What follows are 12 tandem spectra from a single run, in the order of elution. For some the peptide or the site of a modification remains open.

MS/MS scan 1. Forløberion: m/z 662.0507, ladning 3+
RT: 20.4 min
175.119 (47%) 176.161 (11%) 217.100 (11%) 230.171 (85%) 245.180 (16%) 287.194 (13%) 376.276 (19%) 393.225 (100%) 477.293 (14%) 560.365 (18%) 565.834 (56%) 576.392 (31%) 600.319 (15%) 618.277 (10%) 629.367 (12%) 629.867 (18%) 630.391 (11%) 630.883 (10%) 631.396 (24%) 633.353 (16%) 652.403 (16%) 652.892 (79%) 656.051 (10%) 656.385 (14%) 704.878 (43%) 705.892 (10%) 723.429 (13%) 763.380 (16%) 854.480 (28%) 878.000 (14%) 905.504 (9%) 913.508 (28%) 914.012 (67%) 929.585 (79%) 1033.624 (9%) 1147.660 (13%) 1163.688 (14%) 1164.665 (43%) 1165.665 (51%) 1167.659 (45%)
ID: (+229.16)-KGNK(+229.16)EDYDLSK(+229.16)
ID confidence: tentative
Not ruled out: K(+229.16)GNK(+229.16)EDYDLSK(+229.16) [speculative]
Same sequence; the site is what is uncertain.
Marked peaks for the leading candidate: 230.17 = intact tag, 376.28 = y1, 565.83 = b6++, 576.39 = y3, 656.05 = parent-H2O+++, 656.39 = parent-H2O+++ isotope, 704.88 = b8++, 854.48 = y5

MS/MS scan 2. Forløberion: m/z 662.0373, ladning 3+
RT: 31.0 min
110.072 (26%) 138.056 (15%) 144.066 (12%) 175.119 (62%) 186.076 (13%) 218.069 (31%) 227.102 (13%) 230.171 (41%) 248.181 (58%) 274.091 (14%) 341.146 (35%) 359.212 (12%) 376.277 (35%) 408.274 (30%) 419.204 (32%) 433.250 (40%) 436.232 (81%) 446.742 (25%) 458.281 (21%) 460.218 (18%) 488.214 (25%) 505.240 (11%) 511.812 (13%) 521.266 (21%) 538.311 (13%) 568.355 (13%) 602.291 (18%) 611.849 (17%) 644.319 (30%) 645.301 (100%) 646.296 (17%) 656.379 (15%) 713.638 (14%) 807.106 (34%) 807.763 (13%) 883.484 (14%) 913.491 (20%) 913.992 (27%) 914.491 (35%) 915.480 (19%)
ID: (+229.16)-GEGAFRLQPREPELR
ID confidence: speculative
Not ruled out: (+229.16)-LK(+229.16)DC(+57.02)PSGEDFK(+229.16) picked at isotope +1 [speculative]
More than one peptide fits the precursor and some of the fragments.
Marked peaks for the leading candidate: 175.12 = y1, 230.17 = intact tag

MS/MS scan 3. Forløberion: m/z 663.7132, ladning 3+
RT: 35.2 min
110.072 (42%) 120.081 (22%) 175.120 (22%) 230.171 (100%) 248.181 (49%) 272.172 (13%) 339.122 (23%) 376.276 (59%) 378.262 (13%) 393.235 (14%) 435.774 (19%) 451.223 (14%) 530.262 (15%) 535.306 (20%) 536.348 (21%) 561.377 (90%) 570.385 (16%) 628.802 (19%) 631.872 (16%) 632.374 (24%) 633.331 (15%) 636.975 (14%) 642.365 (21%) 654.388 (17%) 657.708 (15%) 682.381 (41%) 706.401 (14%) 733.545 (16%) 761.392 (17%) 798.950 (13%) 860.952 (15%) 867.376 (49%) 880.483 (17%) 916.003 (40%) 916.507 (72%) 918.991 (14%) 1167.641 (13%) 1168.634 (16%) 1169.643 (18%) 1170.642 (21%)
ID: (+229.16)-YLAEVAAGDDK(+229.16)K(+229.16) plus a sodium ion in place of a proton (+21.982 Da), site not determined
ID confidence: tentative
Not ruled out: nothing close
Marked peaks: 230.17 = intact tag, 376.28 = y1, 393.24 = b1, 435.77 = y3++, 642.37 = y8++, 657.71 = parent-H2O+++, 706.40 = b4, 733.55 = y2, 798.95 = y11++, 1167.64 = y7-NH3

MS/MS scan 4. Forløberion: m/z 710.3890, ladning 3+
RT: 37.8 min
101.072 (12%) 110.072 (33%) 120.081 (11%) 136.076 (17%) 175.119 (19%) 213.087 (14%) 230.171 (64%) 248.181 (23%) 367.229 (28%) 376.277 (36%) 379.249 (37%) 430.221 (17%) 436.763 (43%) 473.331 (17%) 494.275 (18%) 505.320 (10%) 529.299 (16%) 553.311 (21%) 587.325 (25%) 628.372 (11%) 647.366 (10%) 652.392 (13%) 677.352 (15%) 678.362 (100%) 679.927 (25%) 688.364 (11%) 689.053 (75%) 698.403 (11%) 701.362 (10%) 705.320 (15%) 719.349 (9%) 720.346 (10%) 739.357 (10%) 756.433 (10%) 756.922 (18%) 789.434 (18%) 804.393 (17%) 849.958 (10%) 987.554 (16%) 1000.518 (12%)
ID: (+229.16)-HWPFM(+15.99)VVN(+0.98)DAGRPK(+229.16)
ID confidence: good
Not ruled out: (+229.16)-HWP(+15.99)FMVVN(+0.98)DAGRPK(+229.16) [speculative]
Same sequence; the site is what is uncertain.
Chemical formula: C92[13C]8H151N23[15N]2O24S | Order taken from the database: P3-V7, A10-R12
Marked peaks for the leading candidate: 110.07 = immonium H, 120.08 = immonium F, 230.17 = intact tag, 367.23 = b1, 376.28 = y1, 379.25 = y5++, 436.76 = y6++, 473.33 = y2, 494.28 = y7++, 553.31 = b2, 689.05 = parent-CH4SO+++, 987.55 = y7

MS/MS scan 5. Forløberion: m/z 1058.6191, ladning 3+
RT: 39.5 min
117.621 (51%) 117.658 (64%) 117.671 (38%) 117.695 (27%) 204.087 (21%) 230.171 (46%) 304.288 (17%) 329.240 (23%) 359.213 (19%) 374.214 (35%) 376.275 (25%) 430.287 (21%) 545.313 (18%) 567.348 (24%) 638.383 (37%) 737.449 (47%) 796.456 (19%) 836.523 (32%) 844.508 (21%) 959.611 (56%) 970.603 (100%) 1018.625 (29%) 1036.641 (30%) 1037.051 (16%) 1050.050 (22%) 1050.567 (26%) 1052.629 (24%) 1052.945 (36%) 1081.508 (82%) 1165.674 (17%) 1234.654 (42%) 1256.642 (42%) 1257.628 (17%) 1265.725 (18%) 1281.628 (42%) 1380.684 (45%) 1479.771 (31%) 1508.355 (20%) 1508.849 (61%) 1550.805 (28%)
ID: (+229.16)-ESVVFVQTDK(+229.16)PVYK(+229.16)PGQSVK(+229.16), carrying a sodium ion in place of a proton (+21.982 Da) at an undetermined site
ID confidence: tentative
Not ruled out: nothing close
Marked peaks: 230.17 = intact tag, 359.21 = b1, 376.28 = y1, 545.31 = b3, 844.51 = y6, 959.61 = y11++, 1052.63 = parent-H2O+++, 1052.95 = parent-NH3+++, 1165.67 = b14++, 1256.64 = b9, 1265.73 = y16++

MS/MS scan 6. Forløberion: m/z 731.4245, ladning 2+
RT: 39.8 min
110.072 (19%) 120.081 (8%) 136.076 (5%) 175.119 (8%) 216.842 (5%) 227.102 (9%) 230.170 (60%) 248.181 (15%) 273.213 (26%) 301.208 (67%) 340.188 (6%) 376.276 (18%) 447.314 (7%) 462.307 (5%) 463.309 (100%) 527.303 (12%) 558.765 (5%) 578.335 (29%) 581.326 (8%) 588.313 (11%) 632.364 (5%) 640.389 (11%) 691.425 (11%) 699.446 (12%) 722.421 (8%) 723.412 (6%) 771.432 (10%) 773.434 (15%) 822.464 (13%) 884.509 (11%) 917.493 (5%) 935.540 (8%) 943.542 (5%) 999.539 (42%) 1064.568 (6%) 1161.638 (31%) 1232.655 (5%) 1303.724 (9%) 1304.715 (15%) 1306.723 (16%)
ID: (+229.16)-APEIMLN(+0.98)SK(+229.16)
ID confidence: firm
Not ruled out: nothing close
Chemical formula: C59[13C]8H114N12[15N]2O19S | Order taken from the database: P2-E3
Marked peaks: 227.10 = internal PE, 230.17 = intact tag, 273.21 = a1, 301.21 = b1, 340.19 = internal PEI, 376.28 = y1, 463.31 = y2, 527.30 = b3, 578.34 = y3, 581.33 = y8++, 640.39 = b4, 691.43 = y4, 722.42 = parent-H2O++, 771.43 = b5, 822.46 = y5, 884.51 = b6, 935.54 = y6, 999.54 = b7, 1161.64 = y8

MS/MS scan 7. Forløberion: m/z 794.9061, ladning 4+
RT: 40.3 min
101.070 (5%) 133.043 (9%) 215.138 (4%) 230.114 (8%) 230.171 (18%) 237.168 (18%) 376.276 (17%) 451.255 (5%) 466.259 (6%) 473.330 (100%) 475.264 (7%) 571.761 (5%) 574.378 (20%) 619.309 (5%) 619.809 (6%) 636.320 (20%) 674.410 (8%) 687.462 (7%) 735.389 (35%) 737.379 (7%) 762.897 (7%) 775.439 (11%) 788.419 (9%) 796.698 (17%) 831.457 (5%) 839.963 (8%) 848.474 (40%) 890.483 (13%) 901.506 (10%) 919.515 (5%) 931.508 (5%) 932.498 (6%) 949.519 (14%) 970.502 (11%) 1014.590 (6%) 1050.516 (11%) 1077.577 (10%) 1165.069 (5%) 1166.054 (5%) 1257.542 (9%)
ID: no reliable match

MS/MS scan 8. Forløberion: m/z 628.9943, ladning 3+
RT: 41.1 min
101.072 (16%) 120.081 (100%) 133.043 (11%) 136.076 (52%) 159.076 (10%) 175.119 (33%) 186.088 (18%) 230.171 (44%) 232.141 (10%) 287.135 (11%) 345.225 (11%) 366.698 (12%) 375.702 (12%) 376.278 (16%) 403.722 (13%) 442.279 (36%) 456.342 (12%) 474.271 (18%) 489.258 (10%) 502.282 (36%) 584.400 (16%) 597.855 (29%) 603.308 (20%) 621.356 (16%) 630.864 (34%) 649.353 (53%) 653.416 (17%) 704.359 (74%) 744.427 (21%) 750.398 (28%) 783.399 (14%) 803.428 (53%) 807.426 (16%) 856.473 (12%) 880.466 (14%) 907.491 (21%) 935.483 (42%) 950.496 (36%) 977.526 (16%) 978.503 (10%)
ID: (+229.16)-GASGFTGQFVTEEVAR
ID confidence: firm
Not ruled out: nothing close
Chemical formula: C80[13C]4H130N21[15N]O27 | Specificity: one end was not made by the enzyme | Order taken from the database: G1-G4, V14-A15
Marked peaks: 101.07 = immonium Q, 120.08 = immonium F, 159.08 = internal AS, 175.12 = y1, 186.09 = internal GQ, 230.17 = intact tag, 287.14 = internal TGQ, 345.23 = y3, 474.27 = y4, 502.28 = b4, 603.31 = y5, 621.36 = a5, 649.35 = b5, 704.36 = y6, 750.40 = b6, 803.43 = y7, 807.43 = b7, 907.49 = a8, 935.48 = b8, 950.50 = y8

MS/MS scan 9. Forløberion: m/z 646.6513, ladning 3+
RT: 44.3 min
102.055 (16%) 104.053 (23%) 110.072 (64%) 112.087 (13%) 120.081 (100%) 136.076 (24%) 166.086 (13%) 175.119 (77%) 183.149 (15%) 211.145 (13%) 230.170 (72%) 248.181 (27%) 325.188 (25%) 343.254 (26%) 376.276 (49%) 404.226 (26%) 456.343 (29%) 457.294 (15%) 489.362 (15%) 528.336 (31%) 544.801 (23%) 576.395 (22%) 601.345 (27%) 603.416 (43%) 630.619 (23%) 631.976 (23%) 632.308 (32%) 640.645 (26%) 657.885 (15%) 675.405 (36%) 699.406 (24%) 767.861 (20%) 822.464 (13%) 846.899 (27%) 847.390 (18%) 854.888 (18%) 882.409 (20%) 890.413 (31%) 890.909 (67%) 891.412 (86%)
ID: (+229.16)-NIAFFSTNC(+57.02)VEGTAR + a sodium ion in place of a proton (+21.982 Da) (site open)
ID confidence: tentative
Not ruled out: nothing close
Marked peaks: 112.09 = immonium R-NH3, 120.08 = immonium F, 175.12 = y1, 230.17 = intact tag, 404.23 = y4, 457.29 = b2, 528.34 = b3, 640.65 = parent-H2O+++, 675.41 = b4, 822.46 = b5

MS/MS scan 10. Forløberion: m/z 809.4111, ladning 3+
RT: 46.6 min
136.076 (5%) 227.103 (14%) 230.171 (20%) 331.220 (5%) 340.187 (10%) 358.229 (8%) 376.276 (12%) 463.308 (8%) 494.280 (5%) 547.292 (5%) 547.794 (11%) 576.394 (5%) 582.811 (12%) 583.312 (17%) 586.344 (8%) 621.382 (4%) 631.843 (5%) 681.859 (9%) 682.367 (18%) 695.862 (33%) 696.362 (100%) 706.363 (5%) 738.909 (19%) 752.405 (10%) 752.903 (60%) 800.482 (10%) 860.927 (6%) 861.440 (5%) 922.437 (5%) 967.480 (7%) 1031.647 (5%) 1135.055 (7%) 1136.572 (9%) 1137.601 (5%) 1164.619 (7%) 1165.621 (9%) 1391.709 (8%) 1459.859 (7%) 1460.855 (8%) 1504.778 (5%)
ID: (+229.16)-TYPDTDSFNTVAEITGSK(+229.16) + a sodium ion in place of a proton (+21.982 Da) (site open)
ID confidence: tentative
Not ruled out: nothing close
Marked peaks: 136.08 = immonium Y, 230.17 = intact tag, 331.22 = b1, 376.28 = y1, 463.31 = y2, 494.28 = b2, 621.38 = y4, 706.36 = b4, 752.90 = y12++, 860.93 = y14++, 922.44 = b6, 1504.78 = y12

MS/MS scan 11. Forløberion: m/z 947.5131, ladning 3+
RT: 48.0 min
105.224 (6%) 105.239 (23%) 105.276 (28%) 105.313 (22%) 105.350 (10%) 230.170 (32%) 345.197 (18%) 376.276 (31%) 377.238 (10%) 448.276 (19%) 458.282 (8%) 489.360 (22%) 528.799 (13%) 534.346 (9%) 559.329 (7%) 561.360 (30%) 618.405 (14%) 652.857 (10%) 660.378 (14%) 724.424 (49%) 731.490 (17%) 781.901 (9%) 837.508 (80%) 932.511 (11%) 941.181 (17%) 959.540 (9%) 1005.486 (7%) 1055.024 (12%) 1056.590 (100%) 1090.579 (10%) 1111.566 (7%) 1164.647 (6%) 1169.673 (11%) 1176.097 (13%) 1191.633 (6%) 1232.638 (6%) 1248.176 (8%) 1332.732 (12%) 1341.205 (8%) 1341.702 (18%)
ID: (+229.16)-DLTTPYIRDEELSC(+57.02)SVLELK(+229.16) picked at isotope +1
ID confidence: firm
Not ruled out: nothing close
Chemical formula: C119[13C]8H209N27[15N]2O41S | Order taken from the database: P5-D9, S13-S15
Marked peaks: 230.17 = intact tag, 345.20 = b1, 376.28 = y1, 458.28 = b2, 489.36 = y2, 559.33 = b3, 618.41 = y3, 652.86 = b9++, 660.38 = b4, 731.49 = y4, 781.90 = b11++, 941.18 = parent-H2O+++, 1005.49 = b15++, 1055.02 = b16++, 1090.58 = y16++, 1111.57 = b17++, 1164.65 = y8, 1176.10 = b18++, 1191.63 = y18++, 1232.64 = b19++, 1248.18 = y19++

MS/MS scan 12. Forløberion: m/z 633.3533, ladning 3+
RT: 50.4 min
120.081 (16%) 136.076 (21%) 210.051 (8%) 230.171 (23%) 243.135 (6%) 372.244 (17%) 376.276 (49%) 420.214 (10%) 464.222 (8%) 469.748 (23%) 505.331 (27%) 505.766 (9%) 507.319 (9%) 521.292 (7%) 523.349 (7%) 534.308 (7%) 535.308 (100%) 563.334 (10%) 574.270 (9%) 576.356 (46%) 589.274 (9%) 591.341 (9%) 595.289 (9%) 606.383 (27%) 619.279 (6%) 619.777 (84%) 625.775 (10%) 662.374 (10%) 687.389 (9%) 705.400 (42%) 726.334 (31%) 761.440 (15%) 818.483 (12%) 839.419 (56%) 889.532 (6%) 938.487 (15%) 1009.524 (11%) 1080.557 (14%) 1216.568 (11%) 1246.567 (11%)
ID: (+229.16)-YSDMIVAAIQ(+0.98)AEK(+229.16)
ID confidence: firm
Not ruled out: nothing close
Chemical formula: C79[13C]8H142N16[15N]2O26S | Order taken from the database: Y1-D3, A11-E12
Marked peaks: 136.08 = immonium Y, 230.17 = intact tag, 376.28 = y1, 576.36 = y3, 595.29 = b3, 687.39 = y4-H2O, 705.40 = y4, 726.33 = b4, 818.48 = y5, 839.42 = b5, 938.49 = b6, 1009.52 = b7, 1080.56 = b8

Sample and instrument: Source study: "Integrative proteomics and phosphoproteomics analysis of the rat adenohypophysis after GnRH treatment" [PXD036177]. Sample species: Rattus norvegicus. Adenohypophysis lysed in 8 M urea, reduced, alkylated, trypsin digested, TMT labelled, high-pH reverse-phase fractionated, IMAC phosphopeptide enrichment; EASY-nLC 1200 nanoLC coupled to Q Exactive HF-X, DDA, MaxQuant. Peptides were produced with trypsin as the protease. Fragment ions were generated by HCD.